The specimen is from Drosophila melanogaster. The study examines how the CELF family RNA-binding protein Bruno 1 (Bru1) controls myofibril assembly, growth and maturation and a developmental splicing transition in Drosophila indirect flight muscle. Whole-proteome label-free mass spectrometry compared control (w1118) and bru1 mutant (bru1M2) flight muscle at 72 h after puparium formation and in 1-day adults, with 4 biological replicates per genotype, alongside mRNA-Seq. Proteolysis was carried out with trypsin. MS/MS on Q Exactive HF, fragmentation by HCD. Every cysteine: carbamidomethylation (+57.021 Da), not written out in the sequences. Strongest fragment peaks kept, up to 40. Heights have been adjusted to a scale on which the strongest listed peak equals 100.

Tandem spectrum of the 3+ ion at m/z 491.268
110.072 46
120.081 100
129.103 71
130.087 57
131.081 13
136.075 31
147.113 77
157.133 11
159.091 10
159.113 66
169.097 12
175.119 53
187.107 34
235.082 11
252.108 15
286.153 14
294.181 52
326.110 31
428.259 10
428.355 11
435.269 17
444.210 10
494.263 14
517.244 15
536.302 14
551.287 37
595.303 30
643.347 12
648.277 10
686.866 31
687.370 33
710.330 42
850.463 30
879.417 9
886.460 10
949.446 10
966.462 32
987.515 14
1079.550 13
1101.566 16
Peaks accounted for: 147.113 y1 +K | 294.181 y2 +F | 536.302 y4 +EL | 850.463 y7 +NSI | 987.515 y8 +H | 494.263 y8++ | 1101.566 y9 +N | 551.287 y9++ | 643.347 y11++ +AI | 686.866 y12++ +S | 187.107 b2 +VS | 129.103 y1-H2O | 130.087 y1-NH3 | 169.097 b2-H2O | 159.113 a2 | 252.108 NH internal | 444.210 NSIE internal | 110.072 imm. H | 120.081 imm. F | 687.370 y12++ 13C
Peptide: VSAINHNSIELFK
Match probability: 99%
Molecular formula: C66H106N18O20
Share of listed intensity explained: 66%
Bond coverage: 8 of 12
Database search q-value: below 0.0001
Protein match: Ubiquinone biosynthesis monooxygenase COQ6, mitochondrial (Coq6, Q9VMQ5)
Residues: 100-112
Organism: Drosophila melanogaster
Order not shown by the fragments: A3-I4, N7-I9, E10-L11